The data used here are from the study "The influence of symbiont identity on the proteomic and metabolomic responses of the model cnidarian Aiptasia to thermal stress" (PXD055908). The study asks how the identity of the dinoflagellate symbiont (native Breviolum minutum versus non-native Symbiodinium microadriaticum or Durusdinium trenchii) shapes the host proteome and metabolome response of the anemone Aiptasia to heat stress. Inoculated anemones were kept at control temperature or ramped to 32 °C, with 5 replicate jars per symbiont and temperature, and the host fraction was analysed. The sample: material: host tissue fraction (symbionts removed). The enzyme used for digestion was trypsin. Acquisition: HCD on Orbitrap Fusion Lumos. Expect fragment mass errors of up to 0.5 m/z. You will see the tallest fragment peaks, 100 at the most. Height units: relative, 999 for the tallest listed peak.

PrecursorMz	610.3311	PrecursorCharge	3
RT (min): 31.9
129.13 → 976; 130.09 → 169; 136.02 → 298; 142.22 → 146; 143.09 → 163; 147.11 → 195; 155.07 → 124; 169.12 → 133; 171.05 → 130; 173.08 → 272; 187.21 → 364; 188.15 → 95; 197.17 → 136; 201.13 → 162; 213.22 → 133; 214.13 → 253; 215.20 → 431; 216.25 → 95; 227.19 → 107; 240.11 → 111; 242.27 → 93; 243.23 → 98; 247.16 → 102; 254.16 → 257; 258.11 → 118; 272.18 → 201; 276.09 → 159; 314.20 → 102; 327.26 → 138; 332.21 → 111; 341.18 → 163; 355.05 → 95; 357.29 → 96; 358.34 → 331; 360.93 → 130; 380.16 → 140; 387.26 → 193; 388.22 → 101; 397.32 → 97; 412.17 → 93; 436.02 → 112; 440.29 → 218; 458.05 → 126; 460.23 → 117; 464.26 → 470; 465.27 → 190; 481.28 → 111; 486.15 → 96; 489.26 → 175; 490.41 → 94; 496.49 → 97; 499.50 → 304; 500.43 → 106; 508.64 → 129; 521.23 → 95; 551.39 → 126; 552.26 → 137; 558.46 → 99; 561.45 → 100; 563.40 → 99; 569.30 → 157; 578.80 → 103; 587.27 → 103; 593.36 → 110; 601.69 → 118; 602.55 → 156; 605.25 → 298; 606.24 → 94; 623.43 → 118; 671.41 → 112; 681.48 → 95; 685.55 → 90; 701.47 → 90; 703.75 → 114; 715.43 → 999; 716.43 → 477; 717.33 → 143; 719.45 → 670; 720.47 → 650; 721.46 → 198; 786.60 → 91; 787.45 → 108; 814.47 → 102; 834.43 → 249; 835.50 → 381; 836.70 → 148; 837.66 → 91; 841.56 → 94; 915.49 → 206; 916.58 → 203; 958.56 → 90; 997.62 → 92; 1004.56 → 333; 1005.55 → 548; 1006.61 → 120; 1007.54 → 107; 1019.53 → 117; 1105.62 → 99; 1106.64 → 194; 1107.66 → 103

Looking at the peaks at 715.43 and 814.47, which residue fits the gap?
The interval measures 99.04 and matches valine (V), residue mass 99.07.

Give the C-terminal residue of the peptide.
Lysine (K).

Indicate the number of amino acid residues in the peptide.
Length: 16 residues.

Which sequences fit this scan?
- [Carbamidomethyl]-VGLKPAYQTVPENVEK (high, 90%)

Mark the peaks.
129.13 = a1 or y1-H2O | 136.02 = Y immonium | 147.11 = y1 | 214.13 = b2 | 276.09 = y2 | 327.26 = b3 | 358.34 = y6^2+ | 489.26 = y4 | 499.50 = b9-H2O^2+ | 508.64 = b9^2+ | 552.26 = b5 | 623.43 = b6 | 715.43 = y6 | 716.43 = y6 13C | 786.60 = b7 | 814.47 = y7 | 915.49 = y8